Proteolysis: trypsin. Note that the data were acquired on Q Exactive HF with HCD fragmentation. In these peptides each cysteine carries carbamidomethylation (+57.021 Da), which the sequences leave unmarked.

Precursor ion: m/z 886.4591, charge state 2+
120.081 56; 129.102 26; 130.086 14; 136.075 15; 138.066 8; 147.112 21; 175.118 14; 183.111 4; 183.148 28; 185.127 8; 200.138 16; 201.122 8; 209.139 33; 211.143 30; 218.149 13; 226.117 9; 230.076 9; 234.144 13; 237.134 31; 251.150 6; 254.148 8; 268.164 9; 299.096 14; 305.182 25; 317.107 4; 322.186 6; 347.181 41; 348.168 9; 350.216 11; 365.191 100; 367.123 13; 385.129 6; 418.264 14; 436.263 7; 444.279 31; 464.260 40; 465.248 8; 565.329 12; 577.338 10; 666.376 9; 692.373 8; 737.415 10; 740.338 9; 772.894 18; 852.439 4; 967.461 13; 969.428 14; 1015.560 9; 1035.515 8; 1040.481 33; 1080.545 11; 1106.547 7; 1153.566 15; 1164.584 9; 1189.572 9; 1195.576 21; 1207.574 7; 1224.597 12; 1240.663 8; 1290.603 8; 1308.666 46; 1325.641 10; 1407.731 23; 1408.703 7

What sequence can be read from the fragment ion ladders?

The neutral mass is 1770.904 Da for the 2+ precursor at m/z 886.4591.

The y-ion series, read from the C-terminus, with a start of 19.018 (water plus a proton):
y1 147.112: +128.094 = K
y2 218.149: +71.037 = A
y3 305.182: +87.033 = S
y4 418.264: +113.082 = L/I
y5 565.329: +147.065 = F
y6 666.376: +101.047 = T
y7 737.415: +71.039 = A
y8 852.439: +115.024 = D
y9 967.461: +115.022 = D
y10 1080.545: +113.084 = L/I
y11 1195.576: +115.031 = D
y12 1308.666: +113.090 = L/I
y13 1407.731: +99.065 = V
Going from the last y ion to the whole peptide (MH+): 364.18 = a gap, left open

b ions in order from the N-terminus, measured from a proton (1.007):
b ion 365.191: +364.184 = a gap, left open
b ion 464.260: +99.069 = V
b ion 577.338: +113.078 = L/I
b ion 692.373: +115.035 = D
b ion 1035.515: +343.142 = a gap, left open
b ion 1106.547: +71.032 = A

Result: {364.184}VLDLDDATFLSAK, incomplete where a mass is shown. Each L may be isoleucine.

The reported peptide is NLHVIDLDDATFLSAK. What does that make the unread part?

364.184: NLH, 364.186 by calculation
Total: 1770.915 Da calculated, 1770.904 Da from the precursor.

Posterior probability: 99%
What each peak is:
- 120.081: F immonium
- 129.102: y1-H2O
- 130.086: y1-NH3
- 147.112: y1
- 200.138: a2
- 201.122: y2-NH3
- 209.139: internal-HV-CO
- 218.149: y2
- 237.134: internal-HV
- 251.150: internal-LH
- 305.182: y3
- 347.181: b3-H2O
- 348.168: b3-NH3
- 350.216: internal-LHV
- 365.191: b3
- 418.264: y4
- 436.263: a4
- 464.260: b4
- 565.329: y5
- 577.338: b5
- 666.376: y6
- 692.373: b6
- 737.415: y7
- 772.894: y14(2+)
- 852.439: y8
- 967.461: y9
- 1035.515: b9
- 1080.545: y10
- 1106.547: b10
- 1189.572: b11-H2O
- 1195.576: y11
- 1207.574: b11
- 1308.666: y12
- 1407.731: y13
Likely interfering peptide: DNSMTAIATQASMEFR [z=2] - y1 175.118, b2 230.076, b3 317.107, y2 322.186, y6 740.338, y9 1040.481, y10 1153.566, y11 1224.597, y12 1325.641